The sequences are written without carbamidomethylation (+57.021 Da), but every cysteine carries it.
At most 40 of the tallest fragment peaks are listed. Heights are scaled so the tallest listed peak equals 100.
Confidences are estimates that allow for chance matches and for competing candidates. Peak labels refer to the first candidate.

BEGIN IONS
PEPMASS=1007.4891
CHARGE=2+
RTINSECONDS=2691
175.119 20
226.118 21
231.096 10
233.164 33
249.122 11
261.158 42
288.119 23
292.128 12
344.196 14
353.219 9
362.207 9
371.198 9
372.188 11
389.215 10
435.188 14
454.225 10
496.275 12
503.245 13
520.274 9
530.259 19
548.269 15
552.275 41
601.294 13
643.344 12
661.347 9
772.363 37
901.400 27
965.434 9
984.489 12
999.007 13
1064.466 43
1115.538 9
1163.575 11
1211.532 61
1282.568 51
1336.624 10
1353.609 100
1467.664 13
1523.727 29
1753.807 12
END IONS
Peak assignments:
- internal TE, 231.096
- a2, 233.164
- internal FT, 249.122
- b2, 261.158
- internal TEG, 288.119
- internal YQ, 292.128
- b3-H2O, 344.196
- b3, 362.207
- y3-NH3, 372.188
- y3, 389.215
- internal FTEG, 435.188
- a5, 520.274
- b5-H2O, 530.259
- b5, 548.269
- y4, 552.275
- b6-H2O, 643.344
- b6, 661.347
- y6, 772.363
- y7, 901.400
- y8, 1064.466
- y9, 1211.532
- y10, 1282.568
- y11, 1353.609
- y13, 1523.727
- b15, 1753.807
Peptide call: LFTEGIAAFYEGYYQNK
Confidence: 90%
PTMs: none; Mass error: +5.8 ppm; Explained intensity: 78%; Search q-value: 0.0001; Measured neutral mass: 2012.964 Da; Order taken from the database: L1-F2, G12-Y13, N16-K17

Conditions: Source species: Nicotiana benthamiana. The peptides come from proteins digested with trypsin. MS2 spectra: HCD, acquired on Q Exactive.